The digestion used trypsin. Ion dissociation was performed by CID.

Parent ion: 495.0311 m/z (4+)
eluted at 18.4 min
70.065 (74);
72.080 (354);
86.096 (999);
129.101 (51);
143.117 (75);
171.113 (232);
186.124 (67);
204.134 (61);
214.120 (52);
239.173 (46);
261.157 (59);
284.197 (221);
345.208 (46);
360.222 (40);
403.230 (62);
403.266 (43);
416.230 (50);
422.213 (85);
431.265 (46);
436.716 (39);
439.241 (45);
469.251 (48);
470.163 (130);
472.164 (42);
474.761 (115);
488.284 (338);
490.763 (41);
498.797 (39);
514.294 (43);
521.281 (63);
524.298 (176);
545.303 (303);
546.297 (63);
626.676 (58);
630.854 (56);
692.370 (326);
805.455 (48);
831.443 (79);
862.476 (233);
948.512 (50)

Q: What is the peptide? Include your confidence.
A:
1. VNAHVPVNVVATIQMKEK, 99%

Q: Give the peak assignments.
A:
* 439.24 = y7^2
* 948.51 = y8
* 474.76 = y8^2
* 524.30 = y9^2
* 630.85 = y11^2
* 626.68 = y17^3
* 214.12 = b2
* 422.21 = b4
* 521.28 = b5
* 831.44 = b8
* 416.23 = b8^2
* 129.10 = y1-H2O
* 186.12 = a2
* 490.76 = precursor-NH3^4
* 143.12 = VA-CO internal
* 171.11 = VA internal
* 70.07 = imm(P)
* 72.08 = imm(V)
* 86.10 = imm(L/I)

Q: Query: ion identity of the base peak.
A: At m/z 86.096 the ion is imm(L/I), which denotes the immonium ion of leucine or isoleucine.